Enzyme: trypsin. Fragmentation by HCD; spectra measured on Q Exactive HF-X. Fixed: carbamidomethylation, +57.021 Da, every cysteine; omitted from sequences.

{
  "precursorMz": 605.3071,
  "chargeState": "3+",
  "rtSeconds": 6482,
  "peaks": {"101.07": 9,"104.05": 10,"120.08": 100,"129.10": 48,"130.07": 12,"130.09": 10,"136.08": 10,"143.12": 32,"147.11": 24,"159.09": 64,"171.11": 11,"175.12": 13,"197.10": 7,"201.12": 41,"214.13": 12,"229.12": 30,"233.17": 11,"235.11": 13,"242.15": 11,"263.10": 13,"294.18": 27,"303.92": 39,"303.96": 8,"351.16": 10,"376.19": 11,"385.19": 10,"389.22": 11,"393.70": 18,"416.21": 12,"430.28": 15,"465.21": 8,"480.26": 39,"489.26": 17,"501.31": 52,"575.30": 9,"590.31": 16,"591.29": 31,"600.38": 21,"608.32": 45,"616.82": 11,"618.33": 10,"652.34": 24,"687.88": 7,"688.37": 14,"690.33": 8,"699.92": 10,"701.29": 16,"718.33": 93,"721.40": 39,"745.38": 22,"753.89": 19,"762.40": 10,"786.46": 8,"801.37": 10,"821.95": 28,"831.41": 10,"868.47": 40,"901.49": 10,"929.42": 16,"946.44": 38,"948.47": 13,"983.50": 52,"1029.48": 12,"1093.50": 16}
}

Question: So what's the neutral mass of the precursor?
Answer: It comes to 1812.899 Da, via (m/z − 1.00728) × 3.

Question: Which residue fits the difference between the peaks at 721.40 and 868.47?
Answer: The match is phenylalanine (F): gap 147.07, residue mass 147.07.

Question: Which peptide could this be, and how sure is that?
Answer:
1. GRFQDNLDFIQWFK	99%

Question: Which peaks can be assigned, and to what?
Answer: 101.07 [Imm-Q] | 120.08 [Imm-F] | 129.10 [y1-H2O] | 130.09 [y1-NH3] | 147.11 [y1] | 159.09 [Imm-W] | 197.10 [b2-NH3] | 201.12 [internal LD-CO] | 214.13 [b2] | 229.12 [internal LD] | 235.11 [internal DF-CO] | 242.15 [internal IQ] | 263.10 [internal DF] | 294.18 [y2] | 351.16 [b6-NH3++] | 376.19 [internal LDF] | 389.22 [internal FIQ] | 416.21 [b7++] | 465.21 [b8-NH3++] | 480.26 [y3] | 489.26 [b4] | 575.30 [internal FIQW] | 590.31 [y4-H2O] | 591.29 [y4-NH3] | 608.32 [y4] | 690.33 [a6] | 718.33 [b6] | 721.40 [y5] | 831.41 [b7] | 868.47 [y6] | 929.42 [b8-NH3] | 946.44 [b8] | 983.50 [y7] | 1093.50 [b9]